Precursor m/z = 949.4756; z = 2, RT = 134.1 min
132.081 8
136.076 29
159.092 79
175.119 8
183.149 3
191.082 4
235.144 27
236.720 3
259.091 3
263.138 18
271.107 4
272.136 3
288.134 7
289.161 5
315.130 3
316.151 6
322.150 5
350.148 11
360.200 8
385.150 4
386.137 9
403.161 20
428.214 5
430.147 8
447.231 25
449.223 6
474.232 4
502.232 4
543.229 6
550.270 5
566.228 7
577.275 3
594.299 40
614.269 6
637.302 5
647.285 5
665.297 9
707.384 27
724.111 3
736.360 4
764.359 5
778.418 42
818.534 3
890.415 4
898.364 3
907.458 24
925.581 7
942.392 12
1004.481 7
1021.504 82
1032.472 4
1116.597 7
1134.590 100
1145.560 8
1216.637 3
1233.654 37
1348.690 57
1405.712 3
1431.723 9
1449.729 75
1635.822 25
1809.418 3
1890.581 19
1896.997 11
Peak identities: 1134.59 = y10; 1021.50 = y9; 159.09 = Imm-W; 1449.73 = y13; 1348.69 = y12; 778.42 = y7; 594.30 = y5; 1233.65 = y11; 136.08 = Imm-Y; 235.14 = a2; 707.38 = y6; 1635.82 = y14; 447.23 = y4; 907.46 = y8; 403.16 = internal WTD; 263.14 = b2; 350.15 = internal YW; 665.30 = b5; 1431.72 = y13-H2O; 175.12 = y1; 360.20 = y3; 566.23 = internal YWTD; 288.13 = internal WT; 1116.60 = y10-H2O; 1004.48 = y9-NH3; 316.15 = internal TDV; 449.22 = b3; 428.21 = internal LNEA; 647.29 = b5-H2O; 550.27 = b4; 637.30 = a5; 764.36 = b6; 289.16 = y2; 385.15 = internal WTD-H2O; 502.23 = internal WTDV; 577.28 = y5-NH3; 315.13 = internal NEA; 272.14 = y2-NH3; 1216.64 = y11-NH3
Assignment: VYWTDVLNEAIFSANR
Assignment confidence: 99%
Explained intensity: 85%
Cleavages seen: 14 of 15
Source protein: Low-density lipoprotein receptor (Ldlr, P35952)
Residues: 618-633
Taxon: Rattus norvegicus
Measured neutral mass: 1896.937 Da
Order not shown by the fragments: V1-Y2

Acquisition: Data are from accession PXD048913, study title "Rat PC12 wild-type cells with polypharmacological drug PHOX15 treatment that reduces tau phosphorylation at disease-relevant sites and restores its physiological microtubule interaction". Species of origin: Rattus norvegicus. Protease for the digest: trypsin. Spectra from Q Exactive.